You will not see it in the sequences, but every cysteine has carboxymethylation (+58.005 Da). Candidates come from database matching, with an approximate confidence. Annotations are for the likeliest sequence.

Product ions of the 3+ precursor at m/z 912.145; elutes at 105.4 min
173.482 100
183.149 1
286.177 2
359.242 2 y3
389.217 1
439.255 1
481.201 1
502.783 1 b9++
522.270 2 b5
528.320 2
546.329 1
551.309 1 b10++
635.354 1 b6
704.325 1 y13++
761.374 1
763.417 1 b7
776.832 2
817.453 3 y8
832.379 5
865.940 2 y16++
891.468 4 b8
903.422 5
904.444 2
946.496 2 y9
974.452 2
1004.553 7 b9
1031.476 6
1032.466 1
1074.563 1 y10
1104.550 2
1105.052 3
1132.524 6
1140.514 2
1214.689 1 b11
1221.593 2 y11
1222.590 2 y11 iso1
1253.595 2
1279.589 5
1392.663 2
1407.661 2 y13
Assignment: DAVHVLQQLPLLDAM[Oxidation]QESSQGVLAR
Certainty: 0.99
Modifications: oxidation on M15; Molecular formula: C117H196N34O39S; Theoretical neutral mass: 2733.4120 Da; Protein's organism: Sus scrofa; Observed mass: 2733.413 Da
Likely interfering peptide: TLAFLFTGAAGADAEAGGGK, 2+, precursor 912.96. Ions: b3 (286.177) | y5 (389.217) | b5 (546.329) | y10 (832.379) | y11 (903.422) | y12 (974.452) | y13 (1031.476) | y14 (1132.524) | y15 (1279.589)

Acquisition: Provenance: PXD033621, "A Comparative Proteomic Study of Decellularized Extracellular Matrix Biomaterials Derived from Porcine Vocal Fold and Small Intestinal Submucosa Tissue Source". The sample comes from Sus scrofa. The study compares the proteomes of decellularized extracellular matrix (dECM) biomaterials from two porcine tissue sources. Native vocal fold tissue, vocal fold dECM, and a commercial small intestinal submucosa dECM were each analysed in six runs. Experimental condition: material: vocal fold; treatment: decellularized. Digestion protease: trypsin. Acquisition was done on Orbitrap Fusion.